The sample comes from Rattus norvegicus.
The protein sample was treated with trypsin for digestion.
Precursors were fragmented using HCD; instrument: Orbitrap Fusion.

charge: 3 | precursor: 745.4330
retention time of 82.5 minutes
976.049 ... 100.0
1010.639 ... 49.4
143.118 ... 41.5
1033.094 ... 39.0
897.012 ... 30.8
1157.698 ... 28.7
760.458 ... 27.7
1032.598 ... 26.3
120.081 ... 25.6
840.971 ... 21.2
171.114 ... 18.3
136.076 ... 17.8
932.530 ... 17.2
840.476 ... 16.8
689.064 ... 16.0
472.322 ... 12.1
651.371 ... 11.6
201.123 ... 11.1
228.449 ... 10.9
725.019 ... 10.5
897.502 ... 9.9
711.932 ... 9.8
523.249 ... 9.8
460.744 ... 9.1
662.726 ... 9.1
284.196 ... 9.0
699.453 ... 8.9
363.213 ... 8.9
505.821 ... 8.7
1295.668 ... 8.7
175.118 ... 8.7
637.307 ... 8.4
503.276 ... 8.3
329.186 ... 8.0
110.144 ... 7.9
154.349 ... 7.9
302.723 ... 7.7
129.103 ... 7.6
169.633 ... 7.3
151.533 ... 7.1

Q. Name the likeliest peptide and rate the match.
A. GLISALC(+57.02)PHKFPTLQVLALR (99%)

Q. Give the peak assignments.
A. imm. F 120.081; a2 143.118; b2 171.114; y1 175.118; int. IS 201.123; b3 284.196; int. PHK 363.213; y4 472.322; y9++ 505.821; y6 699.453; y12++ 711.932; y13++ 760.458; y14++ 840.476; y14++ M+1 840.971; y15++ 897.012; y16++ 932.530; y17++ 976.049; y9 1010.639; y18++ 1032.598; y18++ M+1 1033.094; y10 1157.698

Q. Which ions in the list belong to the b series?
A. b2 and b3.